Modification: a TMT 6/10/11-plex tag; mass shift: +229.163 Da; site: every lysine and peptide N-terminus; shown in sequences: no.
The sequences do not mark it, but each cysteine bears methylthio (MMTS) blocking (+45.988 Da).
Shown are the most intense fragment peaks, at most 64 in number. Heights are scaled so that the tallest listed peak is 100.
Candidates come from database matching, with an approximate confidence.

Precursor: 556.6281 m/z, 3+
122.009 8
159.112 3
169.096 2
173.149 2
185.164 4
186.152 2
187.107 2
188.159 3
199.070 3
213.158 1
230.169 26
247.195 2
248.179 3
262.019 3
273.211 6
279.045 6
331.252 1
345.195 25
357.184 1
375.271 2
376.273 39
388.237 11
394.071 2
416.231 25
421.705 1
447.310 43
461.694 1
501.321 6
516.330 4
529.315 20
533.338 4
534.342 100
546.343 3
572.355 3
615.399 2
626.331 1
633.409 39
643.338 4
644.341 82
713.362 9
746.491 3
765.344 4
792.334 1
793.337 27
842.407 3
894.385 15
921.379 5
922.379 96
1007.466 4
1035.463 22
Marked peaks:
- 376.273: y1
- 447.310: y2
- 534.342: y3
- 633.409: y4
- 746.491: y5
- 345.195: b1
- 416.231: b2
- 529.315: b3
- 644.341: b4
- 793.337: b5
- 922.379: b6
- 1035.463: b7
- 516.330: y3-H2O
- 615.399: y4-H2O
- 626.331: b4-H2O
- 388.237: a2
- 501.321: a3
- 765.344: a5
- 894.385: a6
- 1007.466: a7
- 159.112: int. VS-CO
- 169.096: int. VS-H2O
- 185.164: int. IV-CO
- 187.107: int. VS
- 213.158: int. IV
- 279.045: int. CE
- 394.071: int. DCE
- 230.169: intact tag
Sequences that fit:
1) DALDCEIVSAK: 99%
Mods: only the fixed ones
Formula: C65[13C]8H124N14[15N]2O23S2
Mass error: -3.1 ppm
Matched intensity: 90%
Bond coverage: 10 of 10
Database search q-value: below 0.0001
Measured neutral mass: 1666.862 Da

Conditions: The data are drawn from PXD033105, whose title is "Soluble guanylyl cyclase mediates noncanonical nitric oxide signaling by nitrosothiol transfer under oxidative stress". The study covers Mus musculus and Rattus norvegicus. Enzyme used for proteolysis: trypsin. These spectra were measured on Q Exactive HF.